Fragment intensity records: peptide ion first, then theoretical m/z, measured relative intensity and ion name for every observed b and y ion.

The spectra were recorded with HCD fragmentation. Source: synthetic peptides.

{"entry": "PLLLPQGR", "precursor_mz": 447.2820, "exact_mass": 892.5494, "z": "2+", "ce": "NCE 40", "data": [[457.2518,100.0,"y4"],[211.1441,91.8,"b2"],[683.4199,75.0,"y6"],[175.1190,42.3,"y1"],[570.3358,40.0,"y5"],[796.5040,34.0,"y7"],[324.2282,29.4,"b3"],[232.1404,6.1,"y2"],[229.1295,5.1,"y4^2+"],[360.1990,4.3,"y3"]]}

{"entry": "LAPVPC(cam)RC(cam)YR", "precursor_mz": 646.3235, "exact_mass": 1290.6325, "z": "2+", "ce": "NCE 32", "data": [[554.2629,100.0,"y8^2+"],[175.1190,55.8,"y1"],[589.7815,30.0,"y9^2+"],[456.2024,22.6,"y6^2+"],[282.1812,19.4,"b3"],[911.3975,16.6,"y6"],[185.1284,15.1,"b2"]]}

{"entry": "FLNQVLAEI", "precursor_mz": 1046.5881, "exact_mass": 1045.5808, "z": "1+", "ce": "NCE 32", "data": [[503.2613,100.0,"b4"],[261.1598,68.6,"b2"],[375.2027,63.4,"b3"],[602.3297,47.1,"b5"],[715.4138,10.1,"b6"]]}

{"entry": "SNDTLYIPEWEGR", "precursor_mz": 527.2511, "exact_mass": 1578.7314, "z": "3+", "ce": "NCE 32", "data": [[773.3577,100.0,"y6"],[387.1825,54.2,"y6^2+"],[547.2623,47.1,"y4"],[676.3049,46.2,"y5"],[694.3043,29.7,"b6"],[232.1404,13.0,"y2"],[361.1830,11.8,"y3"],[175.1190,8.8,"y1"],[531.2409,5.0,"b5"],[202.0822,2.7,"b2"],[443.7245,2.4,"y7^2+"],[886.4418,1.9,"y7"],[317.1092,1.5,"b3"],[807.3883,1.4,"b7"],[274.1348,1.4,"y4^2+"],[1049.5051,0.9,"y8"]]}

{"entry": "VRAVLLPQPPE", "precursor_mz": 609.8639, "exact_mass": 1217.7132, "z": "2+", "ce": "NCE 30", "data": [[342.1660,100.0,"y3"],[877.5618,74.6,"b8"],[652.4504,23.7,"b6"],[245.1132,23.3,"y2"],[539.3664,4.6,"b5"],[375.2552,1.9,"b7^2+"],[567.2773,1.8,"y5"],[749.5032,1.6,"b7"],[487.8109,1.2,"b9^2+"],[426.2823,1.0,"b4"],[148.0604,1.0,"y1"],[326.7289,0.9,"b6^2+"],[680.3614,0.8,"y6"],[439.2845,0.7,"b8^2+"]]}

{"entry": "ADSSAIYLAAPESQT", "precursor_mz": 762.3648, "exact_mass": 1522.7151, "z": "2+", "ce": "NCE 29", "data": [[561.2515,100.0,"y5"],[632.2886,45.8,"y6"],[432.1725,20.9,"b5"],[545.2566,16.0,"b6"],[708.3199,12.3,"b7"],[335.1561,10.6,"y3"],[892.4411,9.6,"b9"],[821.4039,7.3,"b8"],[361.1354,7.2,"b4"],[248.1241,6.8,"y2"],[703.3257,6.8,"y7"],[979.4731,6.8,"y9"],[816.4098,6.4,"y8"],[963.4782,4.9,"b10"],[274.1034,3.8,"b3"],[187.0713,3.2,"b2"],[120.0655,3.1,"y1"],[1092.5571,0.7,"y10"]]}